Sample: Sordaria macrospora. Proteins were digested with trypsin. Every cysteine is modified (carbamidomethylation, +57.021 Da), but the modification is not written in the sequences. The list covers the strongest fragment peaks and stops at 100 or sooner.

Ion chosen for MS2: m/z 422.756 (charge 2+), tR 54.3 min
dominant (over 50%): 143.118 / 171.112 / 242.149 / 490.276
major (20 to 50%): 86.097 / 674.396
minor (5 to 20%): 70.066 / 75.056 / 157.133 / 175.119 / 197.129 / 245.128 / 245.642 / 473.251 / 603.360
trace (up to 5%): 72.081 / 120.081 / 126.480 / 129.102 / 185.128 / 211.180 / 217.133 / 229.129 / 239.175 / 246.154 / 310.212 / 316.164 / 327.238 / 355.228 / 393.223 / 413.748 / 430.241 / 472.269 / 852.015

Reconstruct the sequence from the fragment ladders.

Precursor (2+) at m/z 422.756: neutral mass 843.497 Da.

Stepping through the y ions from the C-terminus, beginning from water plus a proton (19.018):
y1 175.119: +156.101 = R
y2 246.154: +71.035 = A
y3 393.223: +147.069 = F
y4 490.276: +97.053 = P
y5 603.360: +113.084 = L/I
y6 674.396: +71.036 = A
Delta (MH+ - last y): 170.11 = a gap consistent with A + V, or G + L/I

Stepping through the b ions from the N-terminus, beginning from a proton (1.007):
b2 171.112: +170.105 = a gap consistent with A + V, or G + L/I
b3 242.149: +71.037 = A

So far the sequence reads [170.105 Da]ALPFAR, with masses in place of the unread parts. L is written for L/I.

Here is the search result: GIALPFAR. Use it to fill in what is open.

GI weighs 170.106, for the gap of 170.105.
Calculated mass 843.497 Da; observed 843.497 Da.

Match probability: 99%
Ion assignments:
immonium P	70.07
immonium L/I	86.10
immonium F	120.08
a2	143.12
IA-CO internal	157.13
b2	171.11
y1	175.12
IA internal	185.13
PF-CO internal	217.13
y2-NH3	229.13
b3	242.15
PF internal	245.13
y4^2+	245.64
y2	246.15
PFA internal	316.16
y3	393.22
parent-H2O^2+	413.75
y4-NH3	473.25
y4	490.28
y5	603.36
y6	674.40